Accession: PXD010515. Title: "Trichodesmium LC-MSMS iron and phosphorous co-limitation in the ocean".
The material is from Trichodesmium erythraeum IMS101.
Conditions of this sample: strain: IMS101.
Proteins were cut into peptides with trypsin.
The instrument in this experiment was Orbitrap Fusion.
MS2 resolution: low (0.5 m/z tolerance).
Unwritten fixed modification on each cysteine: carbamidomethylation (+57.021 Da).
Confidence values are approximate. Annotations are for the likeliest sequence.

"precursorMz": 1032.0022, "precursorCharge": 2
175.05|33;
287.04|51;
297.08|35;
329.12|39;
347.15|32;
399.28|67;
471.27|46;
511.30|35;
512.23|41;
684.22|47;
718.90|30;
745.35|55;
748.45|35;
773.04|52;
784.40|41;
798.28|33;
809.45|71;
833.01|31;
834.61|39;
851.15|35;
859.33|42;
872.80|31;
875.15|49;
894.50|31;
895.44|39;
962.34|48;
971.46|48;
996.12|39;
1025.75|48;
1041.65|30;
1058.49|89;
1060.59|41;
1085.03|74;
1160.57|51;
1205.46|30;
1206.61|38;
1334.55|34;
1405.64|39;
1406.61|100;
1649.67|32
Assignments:
| m/z | ion |
|---|---|
| 175.05 | y1 |
| 511.30 | b5-H2O |
| 512.23 | b5-NH3 |
| 745.35 | y6 |
| 971.46 | y8 |
| 1058.49 | y9 |
| 1205.46 | y10 |
| 1334.55 | y11 |
| 1405.64 | y12 |
Assignment: ETGQLEAEFSPEQLETVR
Estimated confidence: 90%
Chemical formula: C88H139N23O34
Cleavages seen: 7 of 17
Protein match: Putative signal transduction protein with Nacht domain (Tery_2498, Q111W9)
Protein positions: 246-263
Observed mass: 2061.990 Da